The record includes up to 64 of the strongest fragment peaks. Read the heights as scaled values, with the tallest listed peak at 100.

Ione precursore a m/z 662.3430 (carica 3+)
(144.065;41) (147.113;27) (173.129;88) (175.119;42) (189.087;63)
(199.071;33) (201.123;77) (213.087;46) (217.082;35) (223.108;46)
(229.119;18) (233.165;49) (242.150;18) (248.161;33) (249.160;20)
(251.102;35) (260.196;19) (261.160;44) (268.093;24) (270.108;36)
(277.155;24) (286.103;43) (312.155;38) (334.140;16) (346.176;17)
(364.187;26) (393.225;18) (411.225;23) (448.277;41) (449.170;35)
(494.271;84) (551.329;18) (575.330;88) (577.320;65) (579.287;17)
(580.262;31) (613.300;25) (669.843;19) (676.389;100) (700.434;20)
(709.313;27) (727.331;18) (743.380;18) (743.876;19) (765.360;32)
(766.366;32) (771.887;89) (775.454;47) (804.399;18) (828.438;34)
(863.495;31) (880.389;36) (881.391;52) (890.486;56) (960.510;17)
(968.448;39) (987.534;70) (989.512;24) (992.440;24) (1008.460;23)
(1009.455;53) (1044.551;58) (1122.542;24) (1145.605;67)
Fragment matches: y1+ = 147.11, y2+ = 248.16, y4+ = 448.28, y5+ = 577.32, y6+ = 676.39, y7+ = 775.45, y8+ = 890.49, y9+ = 987.53, y9++ = 494.27, y10+ = 1044.55, y11+ = 1145.61, b2+ = 217.08, b5+ = 580.26, b6+ = 727.33, b2-H2O+ = 199.07, b3-H2O+ = 286.10, b4-H2O+ = 449.17, b6-H2O+ = 709.31, a2+ = 189.09, internal GPD = 270.11, internal PDV = 312.16, internal SYL-H2O = 346.18, internal SYL = 364.19, internal PDVV = 411.23
Ranking: {"DTSYLFITGPDVVETVTK": 0.99}
Mods: none | Precursor error: +1.6 ppm | Matched intensity: 44% | Protein match: Propionyl-CoA carboxylase beta chain, mitochondrial (NEMVEDRAFT_v1g188859, A7SED5) | Position in protein: 227-244 | Observed mass: 1984.007 Da | Residues whose order the peaks leave open: D1-T2, S3-L5, T15-V16

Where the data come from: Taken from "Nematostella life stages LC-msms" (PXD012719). Sample organism: Nematostella vectensis. The sample was digested using trypsin. The mass spectrometer used was Q Exactive, with HCD as the fragmentation method.